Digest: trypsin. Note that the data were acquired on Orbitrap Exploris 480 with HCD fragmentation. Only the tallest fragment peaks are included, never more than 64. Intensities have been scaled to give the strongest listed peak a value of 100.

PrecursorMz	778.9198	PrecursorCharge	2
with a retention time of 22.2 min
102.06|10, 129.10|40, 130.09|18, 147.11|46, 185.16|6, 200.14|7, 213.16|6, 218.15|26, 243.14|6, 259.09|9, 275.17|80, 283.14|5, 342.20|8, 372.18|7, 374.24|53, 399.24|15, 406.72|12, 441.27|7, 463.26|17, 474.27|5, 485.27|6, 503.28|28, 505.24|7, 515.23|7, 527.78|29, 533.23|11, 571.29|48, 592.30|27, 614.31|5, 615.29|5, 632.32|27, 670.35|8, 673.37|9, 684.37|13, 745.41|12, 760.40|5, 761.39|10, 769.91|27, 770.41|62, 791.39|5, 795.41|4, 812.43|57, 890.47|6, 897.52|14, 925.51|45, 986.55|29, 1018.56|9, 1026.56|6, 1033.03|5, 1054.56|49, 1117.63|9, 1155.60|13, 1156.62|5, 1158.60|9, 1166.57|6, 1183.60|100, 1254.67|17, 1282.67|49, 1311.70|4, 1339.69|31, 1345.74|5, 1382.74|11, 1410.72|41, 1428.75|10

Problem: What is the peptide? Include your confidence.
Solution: RLEGDLQIEEVGAK (99%)

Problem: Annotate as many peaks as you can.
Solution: 147.11 -> y1; 218.15 -> y2; 275.17 -> y3; 374.24 -> y4; 503.28 -> y5; 745.41 -> y7; 986.55 -> y9; 1158.60 -> y11; 399.24 -> b3; 571.29 -> b5; 684.37 -> b6; 812.43 -> b7; 406.72 -> b7²⁺; 925.51 -> b8; 463.26 -> b8²⁺; 1054.56 -> b9; 527.78 -> b9²⁺; 1183.60 -> b10; 592.30 -> b10²⁺; 1282.67 -> b11; 1339.69 -> b12; 670.35 -> b12²⁺; 1410.72 -> b13; 129.10 -> y1-H2O; 130.09 -> y1-NH3; 200.14 -> y2-H2O; 485.27 -> y5-H2O; 614.31 -> y6-H2O; 1166.57 -> b10-NH3; 897.52 -> a8; 1026.56 -> a9; 1155.60 -> a10; 1254.67 -> a11; 1311.70 -> a12; 1382.74 -> a13; 769.91 -> precursor-H2O²⁺; 770.41 -> precursor-NH3²⁺; 243.14 -> int(LE); 259.09 -> int(EE); 372.18 -> int(IEE); 102.06 -> imm(E)
Probable second peptide in the scan: LVEVVKVTDLNSNK (2+), giving 213.16 -> b2; 342.20 -> b3; 441.27 -> b4; 791.39 -> y7; 1018.56 -> y9; 1117.63 -> y10; 1345.74 -> y12